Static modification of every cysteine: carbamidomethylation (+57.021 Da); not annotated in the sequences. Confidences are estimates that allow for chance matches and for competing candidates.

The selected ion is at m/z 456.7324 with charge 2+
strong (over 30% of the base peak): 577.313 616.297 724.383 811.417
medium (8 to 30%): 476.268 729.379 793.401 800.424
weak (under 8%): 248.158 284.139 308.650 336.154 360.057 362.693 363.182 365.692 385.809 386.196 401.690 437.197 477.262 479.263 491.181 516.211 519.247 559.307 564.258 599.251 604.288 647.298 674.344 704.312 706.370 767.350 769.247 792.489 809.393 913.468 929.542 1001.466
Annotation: 248.158 y2 +TK, 363.182 y3 +D, 476.268 y4 +I, 577.313 y5 +T, 724.383 y6 +F, 362.693 y6^2+, 811.417 y7 +S, 336.154 b3 +TSF, 437.197 b4 +T, 559.307 y5-18, 706.370 y6-18, 793.401 y7-18, 647.298 b6-18
Candidate peptides:
1. TSFTIDTK [almost certain, 99%]
Formula: C40H65N9O15
Precursor mass error: -10.7 ppm
Matched intensity: 65%
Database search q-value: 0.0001
From protein: NADP-dependent oxidoreductase domain-containing protein (PDIGIT_LOCUS3371, A0A9W4U8X3)
Residues: 58-65
Species: Periconia digitata

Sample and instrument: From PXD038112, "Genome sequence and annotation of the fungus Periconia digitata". Material from Periconia digitata was analysed. The enzyme used for digestion was trypsin. The instrument was timsTOF Pro.